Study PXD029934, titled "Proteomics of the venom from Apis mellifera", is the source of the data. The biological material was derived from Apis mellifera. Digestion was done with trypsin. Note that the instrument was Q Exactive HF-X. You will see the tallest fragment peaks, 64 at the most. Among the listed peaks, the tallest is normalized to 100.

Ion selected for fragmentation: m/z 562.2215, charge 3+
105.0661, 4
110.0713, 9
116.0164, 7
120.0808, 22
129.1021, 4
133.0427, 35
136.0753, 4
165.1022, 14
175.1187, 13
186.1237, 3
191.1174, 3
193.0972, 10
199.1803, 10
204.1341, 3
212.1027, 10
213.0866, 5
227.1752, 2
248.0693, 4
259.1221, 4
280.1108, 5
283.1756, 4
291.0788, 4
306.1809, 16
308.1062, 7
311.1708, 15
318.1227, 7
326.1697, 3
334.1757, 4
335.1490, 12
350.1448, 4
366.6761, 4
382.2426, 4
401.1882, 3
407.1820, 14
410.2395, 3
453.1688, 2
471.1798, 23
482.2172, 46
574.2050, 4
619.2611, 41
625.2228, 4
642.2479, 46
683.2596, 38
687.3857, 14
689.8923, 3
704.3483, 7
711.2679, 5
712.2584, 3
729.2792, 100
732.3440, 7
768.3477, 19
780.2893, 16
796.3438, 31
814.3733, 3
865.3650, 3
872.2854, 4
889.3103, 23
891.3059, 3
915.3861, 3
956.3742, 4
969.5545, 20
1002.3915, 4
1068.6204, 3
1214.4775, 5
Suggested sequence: M[+15.9949]WHPDLC[+57.0215]SC[+57.0215]FC[+57.0215]R, probability 0.90 or MW[+15.9949]HPDLC[+57.0215]SC[+57.0215]FC[+57.0215]R, probability 0.05
Modifications: oxidation on M1, carbamidomethylation on C7, carbamidomethylation on C9 and carbamidomethylation on C11
Calculated mass: 1683.6415 Da
Mass error: +0.7 ppm
Share of listed intensity explained: 72%
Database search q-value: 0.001
Protein match: Uncharacterized protein LOC408666 (408666, A0A7M7M3X6)
Location: 239-250
Measured neutral mass: 1683.643 Da
Ions assigned for the leading candidate: 175.1187 [y_1] | 335.1490 [y_2] | 482.2172 [y_3] | 642.2479 [y_4] | 729.2792 [y_5] | 889.3103 [y_6] | 1002.3915 [y_7] | 1214.4775 [y_9] | 471.1798 [b_3] | 683.2596 [b_5] | 796.3438 [b_6] | 956.3742 [b_7] | 318.1227 [y_2-NH3] | 625.2228 [y_4-NH3] | 711.2679 [y_5-H2O] | 712.2584 [y_5-NH3] | 872.2854 [y_6-NH3] | 407.1820 [b_3-CH4SO] | 453.1688 [b_3-H2O] | 619.2611 [b_5-CH4SO] | 732.3440 [b_6-CH4SO] | 768.3477 [a_6] | 213.0866 [internal-PD] | 248.0693 [internal-C[+57.0215]S] | 280.1108 [internal-C[+57.0215]F-CO] | 308.1062 [internal-C[+57.0215]F] | 326.1697 [internal-PDL] | 350.1448 [internal-HPD] | 110.0713 [Imm-H] | 120.0808 [Imm-F] | 133.0427 [Imm-C(cam)]